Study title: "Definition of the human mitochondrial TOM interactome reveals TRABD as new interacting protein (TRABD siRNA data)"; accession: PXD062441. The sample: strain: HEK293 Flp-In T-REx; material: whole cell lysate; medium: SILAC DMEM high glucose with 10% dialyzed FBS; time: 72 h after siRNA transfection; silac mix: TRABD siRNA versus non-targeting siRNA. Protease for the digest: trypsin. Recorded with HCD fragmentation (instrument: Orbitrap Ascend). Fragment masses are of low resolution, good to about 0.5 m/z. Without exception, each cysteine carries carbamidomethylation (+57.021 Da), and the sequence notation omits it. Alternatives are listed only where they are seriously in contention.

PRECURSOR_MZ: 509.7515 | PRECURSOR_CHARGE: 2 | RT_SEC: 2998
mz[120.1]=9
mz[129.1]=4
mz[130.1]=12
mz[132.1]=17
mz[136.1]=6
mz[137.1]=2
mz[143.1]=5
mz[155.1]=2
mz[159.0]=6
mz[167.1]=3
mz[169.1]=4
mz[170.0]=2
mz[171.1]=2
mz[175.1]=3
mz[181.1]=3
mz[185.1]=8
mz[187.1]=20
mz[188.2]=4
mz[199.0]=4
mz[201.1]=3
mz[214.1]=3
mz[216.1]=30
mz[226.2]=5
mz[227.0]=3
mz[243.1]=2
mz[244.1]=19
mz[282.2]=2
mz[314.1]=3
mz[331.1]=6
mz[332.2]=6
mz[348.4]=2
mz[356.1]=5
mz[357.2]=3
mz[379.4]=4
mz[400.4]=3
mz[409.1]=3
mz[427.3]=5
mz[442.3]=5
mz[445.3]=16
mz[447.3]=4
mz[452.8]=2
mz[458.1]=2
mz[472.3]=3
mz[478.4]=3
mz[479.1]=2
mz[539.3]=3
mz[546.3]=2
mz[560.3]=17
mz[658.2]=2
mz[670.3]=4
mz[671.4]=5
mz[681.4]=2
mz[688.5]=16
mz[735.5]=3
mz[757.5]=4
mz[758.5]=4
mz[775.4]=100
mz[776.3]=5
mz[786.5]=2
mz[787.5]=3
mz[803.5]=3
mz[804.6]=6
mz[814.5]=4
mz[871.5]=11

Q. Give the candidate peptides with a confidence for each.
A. GWSQDLFR[Label:13C(6)15N(4)] (99%)

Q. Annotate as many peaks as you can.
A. Imm-F = 120.1 | Imm-W = 159.0 | y1-18 = 167.1 | y1 = 185.1 | a2 = 216.1 | b2-18 = 226.2 | b2 = 244.1 | b3 = 331.1 | y2 = 332.2 | b4-17 = 442.3 | y3 = 445.3 | y4 = 560.3 | y5 = 688.5 | y6 = 775.4 | y6 13C = 776.3

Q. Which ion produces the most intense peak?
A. Ion: y6. m/z: 775.4. Corresponds to the last 6 residues (SQDLFR), charge 1+.

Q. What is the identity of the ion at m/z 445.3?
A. What appears at m/z 445.3 is y3, namely the last 3 residues (LFR), charge 1+.